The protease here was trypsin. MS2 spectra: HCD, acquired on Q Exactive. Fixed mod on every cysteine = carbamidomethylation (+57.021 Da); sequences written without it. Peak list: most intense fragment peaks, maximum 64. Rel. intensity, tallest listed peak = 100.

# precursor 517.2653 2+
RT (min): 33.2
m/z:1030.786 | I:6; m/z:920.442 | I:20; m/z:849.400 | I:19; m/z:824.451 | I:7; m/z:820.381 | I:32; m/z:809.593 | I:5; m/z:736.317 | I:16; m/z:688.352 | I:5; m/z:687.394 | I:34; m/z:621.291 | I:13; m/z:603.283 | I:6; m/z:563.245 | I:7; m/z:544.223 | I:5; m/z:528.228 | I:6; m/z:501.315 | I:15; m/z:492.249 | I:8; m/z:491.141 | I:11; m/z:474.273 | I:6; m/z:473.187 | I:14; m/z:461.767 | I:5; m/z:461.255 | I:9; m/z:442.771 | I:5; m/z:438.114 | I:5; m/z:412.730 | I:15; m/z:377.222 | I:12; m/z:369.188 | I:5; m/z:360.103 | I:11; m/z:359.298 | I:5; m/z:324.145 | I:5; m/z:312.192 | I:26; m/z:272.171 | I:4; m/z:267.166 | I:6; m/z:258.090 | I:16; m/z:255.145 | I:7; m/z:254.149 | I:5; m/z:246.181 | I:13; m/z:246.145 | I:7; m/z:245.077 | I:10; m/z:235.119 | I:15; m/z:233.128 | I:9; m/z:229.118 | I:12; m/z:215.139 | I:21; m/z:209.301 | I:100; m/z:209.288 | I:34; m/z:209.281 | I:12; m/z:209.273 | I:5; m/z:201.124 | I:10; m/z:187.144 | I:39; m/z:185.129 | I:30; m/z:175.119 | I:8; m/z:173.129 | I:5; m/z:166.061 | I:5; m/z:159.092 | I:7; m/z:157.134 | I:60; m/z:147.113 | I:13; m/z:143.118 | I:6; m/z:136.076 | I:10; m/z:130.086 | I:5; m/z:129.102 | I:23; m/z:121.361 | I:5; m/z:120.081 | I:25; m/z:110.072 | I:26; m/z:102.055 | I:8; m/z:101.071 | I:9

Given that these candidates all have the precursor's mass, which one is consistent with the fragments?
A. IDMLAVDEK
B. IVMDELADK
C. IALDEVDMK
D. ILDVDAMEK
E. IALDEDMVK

Answer: E (IALDEDMVK).

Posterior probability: 0.99
Peak assignments: imm. E 102.06, y1-H2O 129.10, y1-NH3 130.09, y1 147.11, a2 157.13, b2 185.13, y2 246.18, internal-DED 360.10, y3 377.22, internal-LDED 473.19, internal-DEDM 491.14, y4 492.25, y5-H2O 603.28, y5 621.29, y6 736.32, y7 849.40, y8 920.44